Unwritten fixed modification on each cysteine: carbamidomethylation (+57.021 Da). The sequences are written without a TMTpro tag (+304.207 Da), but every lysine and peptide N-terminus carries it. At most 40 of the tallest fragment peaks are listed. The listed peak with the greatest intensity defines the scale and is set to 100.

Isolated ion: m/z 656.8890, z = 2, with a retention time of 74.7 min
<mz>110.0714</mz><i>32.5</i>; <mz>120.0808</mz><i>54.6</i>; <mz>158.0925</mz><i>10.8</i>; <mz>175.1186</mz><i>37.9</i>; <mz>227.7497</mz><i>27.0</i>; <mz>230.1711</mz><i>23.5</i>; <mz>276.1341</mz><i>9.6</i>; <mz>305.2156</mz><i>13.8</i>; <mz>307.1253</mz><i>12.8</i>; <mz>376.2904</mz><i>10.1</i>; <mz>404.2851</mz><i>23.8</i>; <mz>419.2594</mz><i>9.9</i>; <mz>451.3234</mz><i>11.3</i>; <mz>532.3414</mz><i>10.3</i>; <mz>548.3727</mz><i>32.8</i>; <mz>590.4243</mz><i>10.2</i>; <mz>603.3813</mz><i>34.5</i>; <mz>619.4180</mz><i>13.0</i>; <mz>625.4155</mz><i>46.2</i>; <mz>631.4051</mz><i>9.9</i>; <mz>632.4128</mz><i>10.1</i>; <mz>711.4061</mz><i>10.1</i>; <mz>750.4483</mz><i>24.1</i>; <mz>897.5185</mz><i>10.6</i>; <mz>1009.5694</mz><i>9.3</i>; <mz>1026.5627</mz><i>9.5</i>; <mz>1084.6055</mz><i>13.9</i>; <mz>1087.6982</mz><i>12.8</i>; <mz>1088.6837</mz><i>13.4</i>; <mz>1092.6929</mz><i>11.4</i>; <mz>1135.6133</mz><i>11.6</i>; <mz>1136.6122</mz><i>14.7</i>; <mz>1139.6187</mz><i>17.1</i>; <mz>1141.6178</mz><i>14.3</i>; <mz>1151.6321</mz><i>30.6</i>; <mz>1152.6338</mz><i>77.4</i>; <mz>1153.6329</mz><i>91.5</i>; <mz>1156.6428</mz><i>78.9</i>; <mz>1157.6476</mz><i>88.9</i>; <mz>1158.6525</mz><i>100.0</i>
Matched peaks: 175.1186 (y1), 419.2594 (b1), 532.3414 (b2), 603.3813 (b3), 750.4483 (b4), 897.5185 (b5), 158.0925 (y1-NH3), 120.0808 (immonium F), 305.2156 (whole tag)
Sequence: NLAFFQLR (prob. 98%)
Mods: only the fixed ones; Molecular formula: C56[13C]7H98N14[15N]2O14; Calculated mass: 1311.7624 Da; Error: +0.8 ppm; Explained intensity: 19%; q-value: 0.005; From protein: Inhibitor of nuclear factor kappa-B kinase subunit beta (IKBKB, O14920); Position in protein: 420-427; Measured neutral mass: 1311.763 Da

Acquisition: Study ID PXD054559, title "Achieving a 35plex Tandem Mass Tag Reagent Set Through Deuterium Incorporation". Sample organism: Homo sapiens. Recorded for this sample: material: cells. Protease used: trypsin. Precursor fragmentation: HCD.